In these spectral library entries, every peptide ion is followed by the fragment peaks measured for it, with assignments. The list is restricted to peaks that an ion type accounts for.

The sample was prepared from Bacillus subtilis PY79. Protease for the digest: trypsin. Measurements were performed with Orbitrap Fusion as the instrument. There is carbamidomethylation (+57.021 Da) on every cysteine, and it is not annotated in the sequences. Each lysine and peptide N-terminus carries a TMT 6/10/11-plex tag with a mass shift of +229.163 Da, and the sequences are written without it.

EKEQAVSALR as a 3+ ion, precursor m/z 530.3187
158.093, 52 "y1-NH3"; 175.119, 223 "y1"; 230.171, 225 "intact tag"; 271.177, 38 "y2-NH3"; 331.219, 35 "a1";
359.214, 43 "b1"; 446.273, 54 "y4"; 545.342, 41 "y5"; 716.473, 27 "b2"; 744.437, 75 "y7";
817.520, 62 "a3"; 845.519, 112 "b3"; 873.483, 47 "y8"; 945.579, 88 "a4"; 973.573, 263 "b4";
1016.617, 113 "a5"; 1044.606, 413 "b5"; 1115.685, 97 "a6"; 1143.681, 205 "b6"; 1202.717, 44 "a7";
1212.702, 194 "b7-H2O"; 1230.723, 390 "b7"; 1283.739, 93 "b8-H2O"; 1301.750, 117 "b8"; 1588.946, 999 "parent"
Confidence in the match: 99%

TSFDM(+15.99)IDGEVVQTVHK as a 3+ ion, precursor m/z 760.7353
101.071, 69 "immonium Q"; 102.055, 61 "immonium E"; 110.071, 197 "immonium H"; 120.081, 208 "immonium F"; 230.171, 602 "intact tag";
286.141, 58 "int. IDG"; 302.099, 64 "int. DGE"; 376.277, 663 "y1"; 418.250, 57 "b2"; 513.336, 999 "y2";
565.325, 145 "b3"; 612.405, 231 "y3"; 680.348, 635 "b4"; 713.453, 301 "y4"; 763.386, 250 "b5-CH4SO";
824.485, 217 "y5-NH3"; 827.384, 681 "b5"; 841.513, 195 "y5"; 876.471, 94 "b6-CH4SO"; 940.469, 133 "b6";
940.580, 126 "y6"; 991.495, 264 "b7-CH4SO"; 1048.517, 208 "b8-CH4SO"; 1055.495, 97 "b7"; 1112.518, 105 "b8";
1177.562, 386 "b9-CH4SO"; 1241.560, 292 "b9"; 1276.627, 93 "b10-CH4SO"; 1340.623, 62 "b10"
Confidence in the match: 99%